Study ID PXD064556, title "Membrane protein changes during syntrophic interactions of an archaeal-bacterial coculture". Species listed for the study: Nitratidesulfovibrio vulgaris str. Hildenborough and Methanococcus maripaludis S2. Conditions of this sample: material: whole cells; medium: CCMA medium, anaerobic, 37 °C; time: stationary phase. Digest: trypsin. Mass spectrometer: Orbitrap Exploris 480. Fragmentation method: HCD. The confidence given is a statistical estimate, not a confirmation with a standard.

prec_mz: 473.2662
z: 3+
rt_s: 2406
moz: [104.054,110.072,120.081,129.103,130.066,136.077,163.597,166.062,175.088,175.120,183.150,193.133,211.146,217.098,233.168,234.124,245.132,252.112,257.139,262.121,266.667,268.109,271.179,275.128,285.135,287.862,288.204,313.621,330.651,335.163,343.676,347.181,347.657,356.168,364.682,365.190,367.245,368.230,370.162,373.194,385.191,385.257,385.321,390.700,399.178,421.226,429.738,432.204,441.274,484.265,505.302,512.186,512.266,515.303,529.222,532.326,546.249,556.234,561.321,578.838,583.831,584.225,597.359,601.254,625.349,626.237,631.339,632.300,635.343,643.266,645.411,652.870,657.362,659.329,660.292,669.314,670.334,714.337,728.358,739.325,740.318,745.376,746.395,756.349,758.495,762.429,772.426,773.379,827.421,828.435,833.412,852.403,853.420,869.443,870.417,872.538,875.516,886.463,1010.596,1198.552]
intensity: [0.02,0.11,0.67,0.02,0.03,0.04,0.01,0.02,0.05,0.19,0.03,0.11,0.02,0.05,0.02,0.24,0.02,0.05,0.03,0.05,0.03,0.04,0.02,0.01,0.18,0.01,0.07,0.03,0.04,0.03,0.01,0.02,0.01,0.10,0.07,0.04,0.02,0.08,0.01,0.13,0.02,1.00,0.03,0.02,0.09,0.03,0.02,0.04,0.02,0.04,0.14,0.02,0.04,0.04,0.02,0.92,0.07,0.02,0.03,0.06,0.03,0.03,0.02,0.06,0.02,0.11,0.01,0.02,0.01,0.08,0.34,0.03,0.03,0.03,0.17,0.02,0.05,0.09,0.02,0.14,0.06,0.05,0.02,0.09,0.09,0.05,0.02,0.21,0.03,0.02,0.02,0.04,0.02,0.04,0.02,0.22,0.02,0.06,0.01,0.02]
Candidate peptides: {"NFFHNILFPLR": "99%"}
Calculated mass: 1416.7666 Da
Bonds covered: 9 of 10
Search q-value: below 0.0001
Protein: VacJ lipoprotein, putative (DVU_1242, Q72CP1)
Taxon: Nitratidesulfovibrio vulgaris
Precursor neutral mass: 1416.777 Da
Identified fragments:
mz,ion
385.257,y3
532.326,y4
120.081,immonium F
645.411,y5
234.124,a2
872.538,y7
773.379,b6
175.120,y1
285.135,internal FH
660.292,b5
505.302,y8^2
110.072,immonium H
193.133,y3^2
399.178,internal FHN
756.349,b6-NH3
758.495,y6
368.230,y3-NH3
643.266,b5-NH3
546.249,b4
288.204,y2
578.838,y9^2
886.463,b7
745.376,a6
262.121,b2
252.112,internal HN
515.303,y4-NH3
330.651,b5^2
512.266,internal FHNI
432.204,internal FFH
266.667,y4^2
257.139,internal FH-CO
183.150,internal PL-CO
529.222,b4-NH3
367.245,y3-H2O
211.146,internal PL
271.179,y2-NH3
632.300,a5